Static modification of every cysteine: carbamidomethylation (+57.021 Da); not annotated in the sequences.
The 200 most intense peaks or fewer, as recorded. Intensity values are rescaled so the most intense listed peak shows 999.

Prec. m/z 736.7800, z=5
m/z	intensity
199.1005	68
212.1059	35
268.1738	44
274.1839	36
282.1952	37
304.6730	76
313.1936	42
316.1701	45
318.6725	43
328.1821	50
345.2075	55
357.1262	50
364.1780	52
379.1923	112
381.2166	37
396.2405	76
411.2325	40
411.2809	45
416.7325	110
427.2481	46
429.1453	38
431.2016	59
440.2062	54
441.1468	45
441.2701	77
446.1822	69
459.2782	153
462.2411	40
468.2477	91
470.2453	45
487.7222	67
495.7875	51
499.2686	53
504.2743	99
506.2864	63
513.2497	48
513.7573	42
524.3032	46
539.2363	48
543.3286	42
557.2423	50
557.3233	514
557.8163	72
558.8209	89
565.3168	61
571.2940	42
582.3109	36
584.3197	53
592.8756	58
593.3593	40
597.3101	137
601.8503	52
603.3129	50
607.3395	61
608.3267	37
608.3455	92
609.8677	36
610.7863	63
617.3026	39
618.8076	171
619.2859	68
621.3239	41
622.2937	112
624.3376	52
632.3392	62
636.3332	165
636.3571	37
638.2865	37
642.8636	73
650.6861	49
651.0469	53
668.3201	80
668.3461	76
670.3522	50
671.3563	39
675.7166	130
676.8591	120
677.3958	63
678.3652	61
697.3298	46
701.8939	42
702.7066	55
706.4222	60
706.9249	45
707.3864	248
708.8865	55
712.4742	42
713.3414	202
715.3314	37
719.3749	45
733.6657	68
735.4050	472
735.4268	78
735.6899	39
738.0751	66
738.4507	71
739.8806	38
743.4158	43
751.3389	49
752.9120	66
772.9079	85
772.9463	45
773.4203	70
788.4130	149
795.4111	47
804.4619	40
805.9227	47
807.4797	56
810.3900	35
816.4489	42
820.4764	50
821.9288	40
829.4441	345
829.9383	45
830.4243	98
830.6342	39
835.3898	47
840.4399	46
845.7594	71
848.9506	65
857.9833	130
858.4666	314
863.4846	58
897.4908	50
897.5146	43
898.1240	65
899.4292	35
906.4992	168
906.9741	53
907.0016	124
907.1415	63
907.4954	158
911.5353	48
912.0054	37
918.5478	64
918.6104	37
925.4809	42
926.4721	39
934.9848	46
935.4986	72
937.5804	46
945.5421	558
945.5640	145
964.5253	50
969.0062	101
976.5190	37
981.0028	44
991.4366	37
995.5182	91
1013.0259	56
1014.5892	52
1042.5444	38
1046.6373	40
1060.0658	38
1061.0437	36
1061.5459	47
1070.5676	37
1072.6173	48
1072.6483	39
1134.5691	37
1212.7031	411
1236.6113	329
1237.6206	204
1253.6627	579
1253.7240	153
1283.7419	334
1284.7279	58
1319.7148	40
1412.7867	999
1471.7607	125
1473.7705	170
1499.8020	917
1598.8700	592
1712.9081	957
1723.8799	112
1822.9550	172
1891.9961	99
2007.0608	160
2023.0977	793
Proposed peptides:
* NRDLHVPIPAVAEMNPNVNVFVPPRDGFSGPAPR: good
PTMs: none; Molecular formula: C164H255N49O46S; Share of listed intensity explained: 48%; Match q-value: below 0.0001; Order not shown by the fragments: N1-L4, V6-P7, P9-A10, M14-N15, P16-N17, P23-D26, G27-F28, S29-R34
Labelled peaks:
mz,ion
584.3197,y6+
788.4130,y8+ +GF
1253.6627,y12+
676.8591,y13++ +V
1499.8020,y14+ +F
1598.8700,y15+ +V
1712.9081,y16+ +N
906.4992,y17++ +V
2023.0977,y19+ +PN
1134.5691,y21++ +MN
499.2686,b4+
636.3332,b5+ +H
318.6725,b5++
416.7325,b7++ +VP
945.5421,b8+ +I
557.3233,b10++ +PA
1212.7031,b11+ +V
1283.7419,b12+ +A
1412.7867,b13+ +E
829.4441,b15++ +MN
934.9848,b17++ +PN
1236.6113,y12-NH3+
618.8076,y12-NH3++
668.3461,y13-NH3++
897.4908,y17-H2O++
1060.0658,y20-H2O++
926.4721,b17-NH3++
212.1059,int NP
313.1936,int VNV
431.2016,int VAEM
829.9383,b15++ isotope
907.0016,y17++ isotope
907.4954,y17++ 2nd isotope
1237.6206,y12-NH3+ isotope

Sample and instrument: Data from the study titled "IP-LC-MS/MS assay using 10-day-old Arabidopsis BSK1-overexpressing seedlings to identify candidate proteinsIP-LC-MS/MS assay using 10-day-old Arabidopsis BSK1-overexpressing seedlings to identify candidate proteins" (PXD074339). Sample: Arabidopsis thaliana. Seedling proteins extracted in sucrose/Tris buffer, anti-GFP magnetic bead immunoprecipitation, DTT reduction, iodoacetamide alkylation, trypsin digestion; Easy-nLC 1200 coupled to timsTOF Pro LC-MS/MS. Sample conditions: material: seedlings; time: 10 days; extract: anti-GFP immunoprecipitation. Cleavage enzyme: trypsin. The fragmentation method was CID, and the measurements were made on timsTOF Pro.